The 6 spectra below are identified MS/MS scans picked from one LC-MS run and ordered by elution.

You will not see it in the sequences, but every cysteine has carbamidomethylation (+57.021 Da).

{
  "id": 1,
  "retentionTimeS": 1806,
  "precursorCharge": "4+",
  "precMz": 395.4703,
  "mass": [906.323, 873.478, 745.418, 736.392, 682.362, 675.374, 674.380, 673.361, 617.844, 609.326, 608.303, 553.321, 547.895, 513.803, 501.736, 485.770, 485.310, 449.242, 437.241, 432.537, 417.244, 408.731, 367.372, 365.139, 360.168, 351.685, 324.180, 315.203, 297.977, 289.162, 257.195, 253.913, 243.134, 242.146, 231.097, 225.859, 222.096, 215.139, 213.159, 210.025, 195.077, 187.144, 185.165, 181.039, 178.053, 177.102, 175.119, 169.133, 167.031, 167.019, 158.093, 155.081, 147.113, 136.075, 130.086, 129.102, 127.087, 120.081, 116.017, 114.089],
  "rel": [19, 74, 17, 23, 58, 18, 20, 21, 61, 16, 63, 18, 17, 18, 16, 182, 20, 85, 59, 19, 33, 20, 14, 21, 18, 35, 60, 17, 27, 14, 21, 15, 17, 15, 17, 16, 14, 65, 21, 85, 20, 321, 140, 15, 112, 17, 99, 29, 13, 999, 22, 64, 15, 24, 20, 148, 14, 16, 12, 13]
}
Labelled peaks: 147.113 -> y1 +K | 608.303 -> y5 | 736.392 -> y6 +K | 553.321 -> y9++ +LQK | 617.844 -> y10++ +E | 682.362 -> y11++ +E | 215.139 -> b2 +TI | 485.770 -> b8++ | 129.102 -> y1-H2O | 130.086 -> y1-NH3 | 609.326 -> y10-NH3++ | 673.361 -> y11-H2O++ | 187.144 -> a2
First choice: TIEELQKKTLCSK via the M+1 peak (confidence 0.90)
Modified residues: only the fixed ones
Stretches of unproven order: T1-I2, L5-K7, T9-S12

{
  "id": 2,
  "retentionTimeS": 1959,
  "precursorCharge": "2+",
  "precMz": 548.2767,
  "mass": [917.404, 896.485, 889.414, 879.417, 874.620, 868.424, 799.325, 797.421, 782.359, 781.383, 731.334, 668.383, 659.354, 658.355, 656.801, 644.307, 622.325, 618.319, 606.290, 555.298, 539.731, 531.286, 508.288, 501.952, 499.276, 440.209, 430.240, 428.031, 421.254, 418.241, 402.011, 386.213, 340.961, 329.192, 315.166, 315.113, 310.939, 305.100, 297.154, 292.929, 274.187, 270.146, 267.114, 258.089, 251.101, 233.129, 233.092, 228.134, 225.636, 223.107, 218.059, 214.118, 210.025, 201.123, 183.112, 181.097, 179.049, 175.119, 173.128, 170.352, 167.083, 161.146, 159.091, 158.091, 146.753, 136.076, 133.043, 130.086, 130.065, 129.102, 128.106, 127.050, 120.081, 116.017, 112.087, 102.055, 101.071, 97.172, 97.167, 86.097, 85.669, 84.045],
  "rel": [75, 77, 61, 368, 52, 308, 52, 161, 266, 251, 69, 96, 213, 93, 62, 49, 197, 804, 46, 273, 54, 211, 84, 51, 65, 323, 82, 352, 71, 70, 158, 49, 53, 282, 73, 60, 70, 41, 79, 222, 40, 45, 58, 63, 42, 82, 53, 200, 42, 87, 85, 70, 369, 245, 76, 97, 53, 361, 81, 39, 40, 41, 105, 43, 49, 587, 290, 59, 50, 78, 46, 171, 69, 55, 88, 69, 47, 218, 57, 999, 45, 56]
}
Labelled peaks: 175.119 -> y1 +R | 329.192 -> y3 +PG | 430.240 -> y4 +T | 531.286 -> y5 +T | 618.319 -> y6 +S | 781.383 -> y7 +Y | 228.134 -> b3 +GGL | 315.166 -> b4 +S | 158.091 -> y1-NH3 | 297.154 -> b4-H2O | 86.097 -> imm. L/I | 112.087 -> imm. R-NH3 | 136.076 -> imm. Y
First choice: GGLSYSTTPGR (confidence 0.99)
Modified residues: none
Stretches of unproven order: G1-L3, P9-G10

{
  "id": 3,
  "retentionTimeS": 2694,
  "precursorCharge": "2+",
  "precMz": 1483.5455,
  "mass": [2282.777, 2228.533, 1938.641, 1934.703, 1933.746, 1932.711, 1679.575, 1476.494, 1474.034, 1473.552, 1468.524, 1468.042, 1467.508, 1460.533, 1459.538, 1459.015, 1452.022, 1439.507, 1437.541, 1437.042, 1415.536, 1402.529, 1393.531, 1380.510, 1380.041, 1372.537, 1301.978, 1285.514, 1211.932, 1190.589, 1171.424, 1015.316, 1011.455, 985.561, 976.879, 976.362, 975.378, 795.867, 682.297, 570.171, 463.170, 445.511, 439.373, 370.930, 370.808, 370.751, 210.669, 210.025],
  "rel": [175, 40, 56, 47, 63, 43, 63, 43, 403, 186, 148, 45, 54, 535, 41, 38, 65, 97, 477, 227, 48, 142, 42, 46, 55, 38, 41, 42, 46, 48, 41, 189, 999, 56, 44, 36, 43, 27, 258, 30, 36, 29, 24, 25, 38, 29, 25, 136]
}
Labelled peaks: 570.171 -> y5 | 1015.316 -> y9 | 1171.424 -> y10 +R | 1679.575 -> y14 | 1938.641 -> y16 +CV | 2282.777 -> y19 +PSC | 682.297 -> b5 | 1285.514 -> b10 | 1372.537 -> b11 +S | 975.378 -> b15++ | 1393.531 -> b23++ | 1932.711 -> b15-NH3 | 1473.552 -> parent-H2O++ | 1474.034 -> parent-NH3++
First choice: TTCYRPSCCVSTCCRPTCSSGSCC via the M+2 peak (confidence 0.90)
Modified residues: only the fixed ones
Stretches of unproven order: T1-R5, P6-C8, C9-V10, T12-C14, P16-S19, S20-C23

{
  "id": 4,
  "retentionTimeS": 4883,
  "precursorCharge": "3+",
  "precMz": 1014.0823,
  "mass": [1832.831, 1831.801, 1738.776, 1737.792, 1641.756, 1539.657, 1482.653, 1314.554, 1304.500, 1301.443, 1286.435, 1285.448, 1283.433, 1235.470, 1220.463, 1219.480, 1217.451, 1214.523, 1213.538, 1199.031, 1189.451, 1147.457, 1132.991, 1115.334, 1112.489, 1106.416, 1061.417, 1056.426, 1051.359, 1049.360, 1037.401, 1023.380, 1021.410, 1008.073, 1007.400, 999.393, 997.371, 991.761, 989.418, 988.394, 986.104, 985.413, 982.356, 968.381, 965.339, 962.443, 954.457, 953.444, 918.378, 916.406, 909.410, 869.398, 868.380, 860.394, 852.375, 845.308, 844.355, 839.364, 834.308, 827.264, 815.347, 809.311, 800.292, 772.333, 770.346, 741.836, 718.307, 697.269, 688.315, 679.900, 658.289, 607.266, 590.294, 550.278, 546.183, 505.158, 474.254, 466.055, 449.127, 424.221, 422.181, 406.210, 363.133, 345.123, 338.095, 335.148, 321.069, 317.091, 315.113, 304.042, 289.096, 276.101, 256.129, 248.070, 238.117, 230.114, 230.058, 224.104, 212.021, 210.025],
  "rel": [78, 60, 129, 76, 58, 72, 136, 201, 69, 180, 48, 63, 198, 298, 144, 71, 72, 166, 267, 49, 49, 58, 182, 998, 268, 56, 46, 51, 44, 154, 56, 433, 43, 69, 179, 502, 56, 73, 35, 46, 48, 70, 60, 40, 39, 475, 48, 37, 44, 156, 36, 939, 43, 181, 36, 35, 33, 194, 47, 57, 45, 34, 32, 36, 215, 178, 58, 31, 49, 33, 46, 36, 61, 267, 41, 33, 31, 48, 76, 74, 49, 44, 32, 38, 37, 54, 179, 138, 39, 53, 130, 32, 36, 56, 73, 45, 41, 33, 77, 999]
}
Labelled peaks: 335.148 -> y2 +CR | 422.181 -> y3 +S | 550.278 -> y4 +K | 839.364 -> y7 +SSD | 999.393 -> y8 +C | 1112.489 -> y9 +I | 1213.538 -> y10 +T | 607.266 -> y10++ | 1314.554 -> y11 +T | 1482.653 -> y13 +PA | 741.836 -> y13++ | 770.346 -> y14++ +G | 1737.792 -> y16 +PT | 869.398 -> y16++ | 962.443 -> y18++ +SV | 982.356 -> y8-NH3 | 860.394 -> y16-H2O++ | 953.444 -> y18-H2O++ | 1283.433 -> b11-NH3 | 1235.470 -> b23-H2O++ | 1007.400 -> parent-NH3+++ | 238.117 -> internal PTG-H2O | 256.129 -> internal PTG | 424.221 -> internal PTGPA
First choice: M(+15.99)DCCASRGCSVPTGPATTICSSDKSCR via the M+3 peak (confidence 0.90)
Modified residues: oxidation on M1
Stretches of unproven order: M1-C9, S10-V11, P12-T13, P15-A16, S21-D23, C26-R27

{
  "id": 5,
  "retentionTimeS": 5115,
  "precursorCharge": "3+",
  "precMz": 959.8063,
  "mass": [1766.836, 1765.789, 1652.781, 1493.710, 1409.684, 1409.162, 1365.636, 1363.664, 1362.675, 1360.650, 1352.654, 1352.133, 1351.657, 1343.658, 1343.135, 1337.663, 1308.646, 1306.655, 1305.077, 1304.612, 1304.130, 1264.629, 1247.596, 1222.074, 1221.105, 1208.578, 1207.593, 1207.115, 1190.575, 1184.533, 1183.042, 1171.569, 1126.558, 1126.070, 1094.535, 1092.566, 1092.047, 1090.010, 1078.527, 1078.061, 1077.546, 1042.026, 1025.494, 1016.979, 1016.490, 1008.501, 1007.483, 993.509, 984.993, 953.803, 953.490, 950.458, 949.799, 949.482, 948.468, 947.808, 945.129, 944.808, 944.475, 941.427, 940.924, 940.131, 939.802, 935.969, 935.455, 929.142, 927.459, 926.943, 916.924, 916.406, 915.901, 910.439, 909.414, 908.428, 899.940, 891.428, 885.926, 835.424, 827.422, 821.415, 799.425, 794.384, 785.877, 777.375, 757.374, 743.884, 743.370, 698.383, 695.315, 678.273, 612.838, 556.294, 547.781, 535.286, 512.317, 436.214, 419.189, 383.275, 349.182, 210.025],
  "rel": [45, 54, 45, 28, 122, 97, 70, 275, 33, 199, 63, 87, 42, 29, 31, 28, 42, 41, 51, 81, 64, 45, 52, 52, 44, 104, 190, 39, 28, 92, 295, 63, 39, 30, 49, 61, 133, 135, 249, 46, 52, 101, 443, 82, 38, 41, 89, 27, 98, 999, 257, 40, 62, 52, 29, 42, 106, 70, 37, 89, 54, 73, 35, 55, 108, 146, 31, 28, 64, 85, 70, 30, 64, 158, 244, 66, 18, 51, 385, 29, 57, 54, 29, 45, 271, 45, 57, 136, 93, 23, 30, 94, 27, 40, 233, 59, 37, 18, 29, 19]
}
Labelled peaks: 349.182 -> y3 +SSR | 436.214 -> y4 +S | 535.286 -> y5 +V | 695.315 -> y6 +C | 794.384 -> y7 +V | 908.428 -> y8 +N | 1007.483 -> y9 +V | 1078.527 -> y10 +A | 1207.593 -> y11 +E | 1306.655 -> y12 +V | 1363.664 -> y13 +G | 1765.789 -> y16 +LCE | 1025.494 -> y18++ +QR | 1090.010 -> y19++ +E | 1183.042 -> y21++ +GE | 1304.130 -> y23++ +LE | 1360.650 -> y24++ +L | 383.275 -> b3 +RLL | 512.317 -> b4 +E | 698.383 -> b6 +GE | 827.422 -> b7 +E | 556.294 -> b9++ +QR | 612.838 -> b10++ +L | 757.374 -> b12++ +CE | 785.877 -> b13++ +G | 835.424 -> b14++ +V | 899.940 -> b15++ +E | 935.455 -> b16++ +A | 984.993 -> b17++ +V | 1042.026 -> b18++ +N | 1171.569 -> b20++ +VC | 1221.105 -> b21++ +V | 1264.629 -> b22++ +S | 1351.657 -> b24++ +SS | 419.189 -> y4-NH3 | 1016.490 -> y18-H2O++ | 1016.979 -> y18-NH3++ | 1352.133 -> y24-NH3++ | 547.781 -> b9-NH3++ | 777.375 -> b13-NH3++ | 1652.781 -> b14-NH3 | 891.428 -> b15-NH3++ | 926.943 -> b16-NH3++ | 1343.135 -> b24-NH3++ | 799.425 -> a7 | 953.803 -> parent-NH3+++
First choice: RLLEGEEQRLCEGVEAVNVCVSSSR via the M+1 peak (confidence 0.99)
Modified residues: only the fixed ones
Stretches of unproven order: G5-E6, Q8-R9, C11-E12

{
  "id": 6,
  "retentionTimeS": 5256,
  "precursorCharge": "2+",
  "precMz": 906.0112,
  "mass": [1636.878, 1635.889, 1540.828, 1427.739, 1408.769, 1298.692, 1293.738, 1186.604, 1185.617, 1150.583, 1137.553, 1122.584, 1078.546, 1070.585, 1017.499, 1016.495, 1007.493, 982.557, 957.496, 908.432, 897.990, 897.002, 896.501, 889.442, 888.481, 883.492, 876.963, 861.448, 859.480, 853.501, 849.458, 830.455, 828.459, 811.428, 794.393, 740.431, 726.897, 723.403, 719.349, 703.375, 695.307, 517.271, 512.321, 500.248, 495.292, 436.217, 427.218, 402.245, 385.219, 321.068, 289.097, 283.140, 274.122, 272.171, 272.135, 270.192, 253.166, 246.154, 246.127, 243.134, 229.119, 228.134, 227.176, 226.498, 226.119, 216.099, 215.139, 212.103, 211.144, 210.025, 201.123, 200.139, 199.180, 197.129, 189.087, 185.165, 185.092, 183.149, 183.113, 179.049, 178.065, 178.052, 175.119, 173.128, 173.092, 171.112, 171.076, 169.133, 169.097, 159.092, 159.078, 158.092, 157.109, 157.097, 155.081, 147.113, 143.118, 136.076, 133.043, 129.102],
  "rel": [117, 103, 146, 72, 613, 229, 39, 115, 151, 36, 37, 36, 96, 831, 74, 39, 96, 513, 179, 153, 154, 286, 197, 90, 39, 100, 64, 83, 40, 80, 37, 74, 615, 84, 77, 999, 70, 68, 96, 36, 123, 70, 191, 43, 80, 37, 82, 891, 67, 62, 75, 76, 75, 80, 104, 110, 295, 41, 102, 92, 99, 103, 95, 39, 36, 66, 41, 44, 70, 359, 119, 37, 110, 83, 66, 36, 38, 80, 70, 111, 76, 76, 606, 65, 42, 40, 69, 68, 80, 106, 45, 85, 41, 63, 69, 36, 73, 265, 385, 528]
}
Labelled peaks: 175.119 -> y1 +R | 402.245 -> y3 +LN | 517.271 -> y4 +D | 828.459 -> y7 +PTI | 957.496 -> y8 +E | 1070.585 -> y9 +I | 1185.617 -> y10 +D | 1298.692 -> y11 +L | 1427.739 -> y12 +E | 1540.828 -> y13 +I | 270.192 -> b2 +LR | 512.321 -> b4 +IE | 740.431 -> b6 +LD | 853.501 -> b7 +I | 982.557 -> b8 +E | 1293.738 -> b11 +PTI | 1408.769 -> b12 +D | 1635.889 -> b14 +LN | 157.109 -> y1-H2O | 158.092 -> y1-NH3 | 272.135 -> y2-NH3 | 385.219 -> y3-NH3 | 500.248 -> y4-NH3 | 811.428 -> y7-NH3 | 253.166 -> b2-NH3 | 495.292 -> b4-NH3 | 723.403 -> b6-NH3 | 896.501 -> parent-H2O++ | 897.002 -> parent-NH3++ | 197.129 -> internal TI-H2O | 200.139 -> internal LN-CO | 201.123 -> internal LD-CO | 215.139 -> internal TI | 228.134 -> internal LN | 229.119 -> internal LD | 243.134 -> internal IE | 427.218 -> internal PTID
First choice: LRIELDIEPTIDLNR via the M+1 peak (confidence 0.99)
Modified residues: none
Stretches of unproven order: L1-R2, P9-I11, L13-N14

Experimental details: In terms of species, the sample is from Homo sapiens. Single hairs solubilised by ultrasonication in DTT/ammonium bicarbonate/sodium dodecanoate, alkylated, detergent removed by ethyl acetate extraction, spin-filter concentrated, trypsin digested; nano-LC C18 107-min gradient, Q Exactive Plus, positive mode, data-dependent top-10 HCD. Conditions of this sample: material: hair. Proteins were proteolysed with trypsin. The spectra were recorded with HCD fragmentation.